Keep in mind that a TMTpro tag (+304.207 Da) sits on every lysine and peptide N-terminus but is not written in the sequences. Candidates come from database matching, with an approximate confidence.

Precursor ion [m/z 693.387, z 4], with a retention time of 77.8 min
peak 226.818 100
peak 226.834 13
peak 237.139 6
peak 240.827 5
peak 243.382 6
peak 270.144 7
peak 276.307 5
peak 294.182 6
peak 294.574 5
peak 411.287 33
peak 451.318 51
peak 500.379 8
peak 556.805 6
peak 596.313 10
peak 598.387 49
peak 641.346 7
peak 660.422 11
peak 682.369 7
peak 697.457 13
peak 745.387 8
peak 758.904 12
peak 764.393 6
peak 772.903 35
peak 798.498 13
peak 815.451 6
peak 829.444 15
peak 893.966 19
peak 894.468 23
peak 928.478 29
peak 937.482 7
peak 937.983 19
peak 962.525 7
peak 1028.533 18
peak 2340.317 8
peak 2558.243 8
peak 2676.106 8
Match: ELIPHRDDTYLESVTVFK
Assignment confidence: confident
Calculated monoisotopic mass: 2769.5198 Da | Bond coverage: 10 of 17 | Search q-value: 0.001 | Order not fixed by the main ion series: E1-L2, P4-Y10
Peak labels:
peak 226.818 100 "n/a"
peak 226.834 13 "n/a"
peak 237.139 6 "n/a"
peak 240.827 5 "n/a"
peak 243.382 6 "n/a"
peak 270.144 7 "n/a"
peak 276.307 5 "n/a"
peak 294.182 6 "n/a"
peak 294.574 5 "n/a"
peak 411.287 33 "n/a"
peak 451.318 51 "y(1)"
peak 500.379 8 "n/a"
peak 556.805 6 "y(16) 4+"
peak 596.313 10 "b(12) 3+"
peak 598.387 49 "y(2)"
peak 641.346 7 "n/a"
peak 660.422 11 "b(3)"
peak 682.369 7 "b(9)-H2O 2+"
peak 697.457 13 "y(3)"
peak 745.387 8 "n/a"
peak 758.904 12 "n/a"
peak 764.393 6 "b(10)-NH3 2+"
peak 772.903 35 "b(10) 2+"
peak 798.498 13 "y(4)"
peak 815.451 6 "n/a"
peak 829.444 15 "b(11) 2+"
peak 893.966 19 "b(12) 2+"
peak 894.468 23 "b(12) 2+ iso1"
peak 928.478 29 "b(13)-H2O 2+"
peak 937.482 7 "b(13) 2+"
peak 937.983 19 "n/a"
peak 962.525 7 "n/a"
peak 1028.533 18 "b(15)-H2O 2+"
peak 2340.317 8 "n/a"
peak 2558.243 8 "n/a"
peak 2676.106 8 "n/a"

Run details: Sample organism: Bdellovibrio bacteriovorus HD100. Proteins were proteolysed with trypsin. Run on Orbitrap Fusion Lumos.